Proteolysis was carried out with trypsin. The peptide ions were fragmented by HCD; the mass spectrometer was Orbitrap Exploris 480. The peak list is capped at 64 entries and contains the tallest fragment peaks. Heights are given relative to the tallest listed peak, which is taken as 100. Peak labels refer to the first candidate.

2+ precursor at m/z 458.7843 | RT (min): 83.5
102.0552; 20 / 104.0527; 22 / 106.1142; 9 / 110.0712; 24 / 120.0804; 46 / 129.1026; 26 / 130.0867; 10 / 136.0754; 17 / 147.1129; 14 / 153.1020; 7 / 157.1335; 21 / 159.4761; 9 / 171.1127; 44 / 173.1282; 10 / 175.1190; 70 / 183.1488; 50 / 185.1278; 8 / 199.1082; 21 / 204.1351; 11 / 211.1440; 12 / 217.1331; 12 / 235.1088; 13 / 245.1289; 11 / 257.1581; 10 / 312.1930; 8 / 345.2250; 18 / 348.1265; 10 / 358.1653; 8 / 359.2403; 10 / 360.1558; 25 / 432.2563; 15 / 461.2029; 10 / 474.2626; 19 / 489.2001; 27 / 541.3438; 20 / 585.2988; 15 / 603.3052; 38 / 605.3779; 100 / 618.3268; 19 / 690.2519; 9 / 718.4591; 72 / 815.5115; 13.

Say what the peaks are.
y1 (175.12); y3 (359.24); y5 (605.38); y6 (718.46); y7 (815.51); b2 (199.11); b3 (312.19); a2 (171.11); int. IA-CO (157.13); int. PL-CO (183.15); int. IA (185.13); int. PL (211.14); imm. F (120.08)

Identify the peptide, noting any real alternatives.
TPLFVIAR
Assignment confidence: confident